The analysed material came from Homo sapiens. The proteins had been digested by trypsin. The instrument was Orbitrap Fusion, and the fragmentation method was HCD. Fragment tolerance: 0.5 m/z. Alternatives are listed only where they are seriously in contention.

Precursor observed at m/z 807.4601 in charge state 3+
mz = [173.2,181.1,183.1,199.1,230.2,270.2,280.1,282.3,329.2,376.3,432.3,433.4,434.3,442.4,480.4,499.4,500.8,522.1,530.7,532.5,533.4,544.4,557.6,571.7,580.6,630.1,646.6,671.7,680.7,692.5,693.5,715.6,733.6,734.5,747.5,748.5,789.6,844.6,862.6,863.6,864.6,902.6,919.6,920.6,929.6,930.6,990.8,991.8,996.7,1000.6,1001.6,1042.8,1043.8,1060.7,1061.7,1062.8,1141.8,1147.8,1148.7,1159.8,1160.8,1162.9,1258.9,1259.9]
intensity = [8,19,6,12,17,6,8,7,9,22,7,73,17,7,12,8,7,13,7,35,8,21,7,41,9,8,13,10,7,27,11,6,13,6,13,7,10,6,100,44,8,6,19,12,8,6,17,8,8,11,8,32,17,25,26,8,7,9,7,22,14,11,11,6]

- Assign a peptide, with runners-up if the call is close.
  {"[+229.1629]-VLGFSEPTVVTAALNC[+57.0215]VGK[+229.1629]": "confident"}

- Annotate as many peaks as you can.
  376.3 y1 | 433.4 y2 | 532.5 y3 | 692.5 y4 | 919.6 y6 | 990.8 y7 | 1061.7 y8 | 1162.9 y9 | 329.2 b1 | 442.4 b2 | 499.4 b3 | 646.6 b4 | 733.6 b5 | 862.6 b6 | 480.4 b7 2+ | 1060.7 b8 | 1159.8 b9 | 580.6 b9 2+ | 1258.9 b10 | 630.1 b10 2+ | 680.7 b11 2+ | 789.6 y5-NH3 | 902.6 y6-NH3 | 715.6 b5-H2O | 1042.8 b8-H2O | 1141.8 b9-H2O | 571.7 b9-H2O 2+ | 671.7 b11-H2O 2+ | 434.3 y2 M+1 | 533.4 y3 M+1 | 693.5 y4 M+1 | 734.5 b5 M+1 | 863.6 b6 M+1 | 920.6 y6 M+1 | 991.8 y7 M+1 | 1043.8 b8-H2O M+1 | 1062.8 y8 M+1 | 1160.8 b9 M+1 | 1259.9 b10 M+1

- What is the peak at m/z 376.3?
  m/z 376.3 is labelled y1, which refers to the last residue (K), charge 1+.